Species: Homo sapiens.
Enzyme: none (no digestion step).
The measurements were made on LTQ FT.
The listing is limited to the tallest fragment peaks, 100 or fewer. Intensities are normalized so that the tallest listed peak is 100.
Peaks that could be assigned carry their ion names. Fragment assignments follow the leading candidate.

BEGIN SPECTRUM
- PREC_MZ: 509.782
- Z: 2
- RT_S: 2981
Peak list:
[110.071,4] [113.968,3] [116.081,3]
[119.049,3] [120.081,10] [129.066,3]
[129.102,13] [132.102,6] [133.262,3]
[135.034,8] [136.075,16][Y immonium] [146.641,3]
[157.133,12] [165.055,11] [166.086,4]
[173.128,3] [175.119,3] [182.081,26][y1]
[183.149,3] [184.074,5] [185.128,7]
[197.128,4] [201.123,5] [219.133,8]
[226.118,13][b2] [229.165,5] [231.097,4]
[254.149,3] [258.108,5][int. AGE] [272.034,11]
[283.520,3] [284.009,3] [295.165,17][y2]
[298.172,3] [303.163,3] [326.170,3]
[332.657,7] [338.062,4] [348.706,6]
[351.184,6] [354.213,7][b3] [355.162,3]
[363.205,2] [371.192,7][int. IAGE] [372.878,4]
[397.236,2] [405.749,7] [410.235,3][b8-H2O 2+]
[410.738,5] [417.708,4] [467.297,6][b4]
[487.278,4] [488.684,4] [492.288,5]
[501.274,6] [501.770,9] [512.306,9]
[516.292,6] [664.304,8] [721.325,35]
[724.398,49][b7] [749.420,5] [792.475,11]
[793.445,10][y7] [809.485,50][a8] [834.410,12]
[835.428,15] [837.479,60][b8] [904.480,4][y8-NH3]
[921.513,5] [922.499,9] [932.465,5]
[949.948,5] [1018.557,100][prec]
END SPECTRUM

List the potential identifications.
PQKIAGELY
How sure: confident
Runners-up: none found

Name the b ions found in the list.
b2, b3, b4, b7 and b8.

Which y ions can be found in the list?
y1, y2 and y7.

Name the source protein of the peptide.
Protein YIPF3 (YIPF3, Q9GZM5), residues 146 to 154.